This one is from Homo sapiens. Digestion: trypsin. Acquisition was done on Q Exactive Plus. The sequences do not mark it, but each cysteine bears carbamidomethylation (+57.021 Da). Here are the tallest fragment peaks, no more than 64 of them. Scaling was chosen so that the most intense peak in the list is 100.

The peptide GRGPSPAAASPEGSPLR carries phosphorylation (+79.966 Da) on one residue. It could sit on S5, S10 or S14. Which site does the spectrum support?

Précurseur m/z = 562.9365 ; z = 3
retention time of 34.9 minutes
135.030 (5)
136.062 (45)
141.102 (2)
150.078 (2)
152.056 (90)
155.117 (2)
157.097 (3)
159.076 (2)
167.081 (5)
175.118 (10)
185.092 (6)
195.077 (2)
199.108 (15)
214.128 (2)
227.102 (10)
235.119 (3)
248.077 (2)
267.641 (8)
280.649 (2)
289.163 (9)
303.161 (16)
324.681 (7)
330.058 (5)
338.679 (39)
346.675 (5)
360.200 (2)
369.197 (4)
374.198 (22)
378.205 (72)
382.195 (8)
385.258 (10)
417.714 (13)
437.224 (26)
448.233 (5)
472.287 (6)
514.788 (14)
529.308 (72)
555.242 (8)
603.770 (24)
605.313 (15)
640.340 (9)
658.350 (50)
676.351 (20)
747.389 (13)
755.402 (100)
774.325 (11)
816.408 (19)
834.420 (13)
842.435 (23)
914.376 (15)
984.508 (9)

ion(s): b8 at 774.325, y8 at 842.435 and y10 at 984.508 | fits: S5 | does not fit: S10. The ions y7²⁺ at 378.205, y5 at 529.308 and y7 at 755.402 fit S5 and not S14. The peptide is GRGPS[Phospho]PAAASPEGSPLR, with the modification on S5.

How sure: 99%
Matched peaks:
755.402: y7
529.308: y5
378.205: y7²⁺
658.350: y6
338.679: b8-H3PO4²⁺
437.224: b5-H3PO4
842.435: y8
374.198: b9-H3PO4²⁺
676.351: b8-H3PO4
303.161: b7-H3PO4²⁺
605.313: b7-H3PO4
199.108: internal PE-CO
747.389: b9-H3PO4
834.420: b10-H3PO4
417.714: b10-H3PO4²⁺
774.325: b8
175.118: y1
227.102: internal PE
385.258: y3
984.508: y10
640.340: y6-H2O
267.641: b6-H3PO4²⁺
472.287: y4
185.092: internal SP
167.081: internal SP-H2O
448.233: y9-H2O²⁺
369.197: y7-H2O²⁺
157.097: internal SP-CO
159.076: internal AS
214.128: b2